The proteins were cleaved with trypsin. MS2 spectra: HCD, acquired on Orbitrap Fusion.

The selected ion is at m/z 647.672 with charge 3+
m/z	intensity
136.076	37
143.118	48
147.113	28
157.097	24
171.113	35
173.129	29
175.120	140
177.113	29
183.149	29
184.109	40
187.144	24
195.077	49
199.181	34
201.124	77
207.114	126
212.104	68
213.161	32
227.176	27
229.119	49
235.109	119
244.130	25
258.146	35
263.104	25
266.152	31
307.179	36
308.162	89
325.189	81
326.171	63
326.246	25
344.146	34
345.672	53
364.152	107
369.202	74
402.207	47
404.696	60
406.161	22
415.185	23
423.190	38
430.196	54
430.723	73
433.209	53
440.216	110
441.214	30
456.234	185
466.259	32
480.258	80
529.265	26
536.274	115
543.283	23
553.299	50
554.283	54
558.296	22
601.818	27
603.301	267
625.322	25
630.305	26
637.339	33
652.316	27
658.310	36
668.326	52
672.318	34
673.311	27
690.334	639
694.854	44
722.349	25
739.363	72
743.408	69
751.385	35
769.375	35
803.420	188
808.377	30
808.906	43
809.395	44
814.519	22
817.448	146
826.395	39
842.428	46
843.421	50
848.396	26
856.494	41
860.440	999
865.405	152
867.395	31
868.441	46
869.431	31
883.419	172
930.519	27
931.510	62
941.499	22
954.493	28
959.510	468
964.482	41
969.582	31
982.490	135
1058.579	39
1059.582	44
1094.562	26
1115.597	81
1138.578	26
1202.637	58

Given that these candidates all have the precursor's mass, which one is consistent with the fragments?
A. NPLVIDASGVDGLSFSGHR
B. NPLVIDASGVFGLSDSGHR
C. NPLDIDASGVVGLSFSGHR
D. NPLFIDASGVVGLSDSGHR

C.

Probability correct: 0.98
Peak assignments:
| m/z | ion |
|---|---|
| 143.118 | int GL-28 |
| 157.097 | int GV |
| 171.113 | int GL |
| 173.129 | int LS-28 |
| 175.120 | y(1) |
| 184.109 | a(2) |
| 195.077 | b(2)-17 |
| 201.124 | int LS |
| 207.114 | int SF-28 |
| 212.104 | b(2) |
| 229.119 | int LD |
| 235.109 | int SF |
| 244.130 | int SGV |
| 258.146 | int GLS |
| 307.179 | b(3)-18 |
| 308.162 | b(3)-17 |
| 325.189 | b(3) |
| 326.171 | int PLD |
| 344.146 | int DID |
| 345.672 | y(6)^2 |
| 369.202 | y(3) |
| 402.207 | y(7)^2 |
| 415.185 | int DIDA |
| 423.190 | b(4)-17 |
| 430.723 | y(8)^2 |
| 440.216 | b(4) |
| 456.234 | y(4) |
| 480.258 | y(9)^2 |
| 536.274 | b(5)-17 |
| 553.299 | b(5) |
| 554.283 | int PLDID |
| 558.296 | y(11)^2 |
| 601.818 | y(12)^2 |
| 603.301 | y(5) |
| 625.322 | int PLDIDA |
| 637.339 | y(13)^2 |
| 668.326 | b(6) |
| 672.318 | y(6)-18 |
| 673.311 | y(6)-17 |
| 690.334 | y(6) |
| 694.854 | y(14)^2 |
| 722.349 | b(7)-17 |
| 739.363 | b(7) |
| 751.385 | y(15)^2 |
| 803.420 | y(7) |
| 808.377 | b(8)-18 |
| 808.906 | y(16)^2 |
| 826.395 | b(8) |
| 842.428 | y(8)-18 |
| 843.421 | y(8)-17 |
| 860.440 | y(8) |
| 865.405 | b(9)-18 |
| 883.419 | b(9) |
| 941.499 | y(9)-18 |
| 954.493 | a(10) |
| 959.510 | y(9) |
| 964.482 | b(10)-18 |
| 982.490 | b(10) |
| 1058.579 | y(10) |
| 1059.582 | y(10)+i |
| 1115.597 | y(11) |
| 1138.578 | b(12) |
| 1202.637 | y(12) |